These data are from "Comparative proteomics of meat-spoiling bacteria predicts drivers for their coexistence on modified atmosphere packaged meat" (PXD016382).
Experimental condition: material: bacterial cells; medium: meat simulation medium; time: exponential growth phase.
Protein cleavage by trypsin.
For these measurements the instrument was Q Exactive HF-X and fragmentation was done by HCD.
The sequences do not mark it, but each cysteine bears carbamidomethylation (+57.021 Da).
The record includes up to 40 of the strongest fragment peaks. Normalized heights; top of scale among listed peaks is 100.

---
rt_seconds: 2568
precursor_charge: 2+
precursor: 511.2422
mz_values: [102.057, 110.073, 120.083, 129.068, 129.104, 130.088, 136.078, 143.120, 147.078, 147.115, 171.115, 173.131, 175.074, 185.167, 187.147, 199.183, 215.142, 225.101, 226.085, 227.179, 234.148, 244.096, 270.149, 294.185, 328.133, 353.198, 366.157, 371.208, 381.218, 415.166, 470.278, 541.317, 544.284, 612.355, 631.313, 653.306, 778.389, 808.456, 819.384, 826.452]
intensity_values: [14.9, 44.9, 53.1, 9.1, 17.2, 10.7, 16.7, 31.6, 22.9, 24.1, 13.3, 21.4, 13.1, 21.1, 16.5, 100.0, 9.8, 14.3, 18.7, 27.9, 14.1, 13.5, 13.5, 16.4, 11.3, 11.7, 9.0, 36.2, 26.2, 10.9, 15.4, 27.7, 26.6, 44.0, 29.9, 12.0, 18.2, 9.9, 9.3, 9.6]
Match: ENFSYSFK
Confidence: high
Mods: none; Monoisotopic mass: 1020.4553 Da; Bonds covered: 6 of 7; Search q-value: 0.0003; Protein: Phosphatidylglycerol lysyltransferase (mprF, A0AAW8RAU4); Taxon: Carnobacterium divergens; Observed mass: 1020.470 Da
Assigned peaks: 120.083 -> imm F, 631.313 -> y5, 544.284 -> y4, 381.218 -> y3, 147.115 -> y1, 226.085 -> b2-H2O, 778.389 -> y6, 129.104 -> y1-H2O, 136.078 -> imm Y, 294.185 -> y2, 102.057 -> a1, 244.096 -> b2, 130.088 -> y1-NH3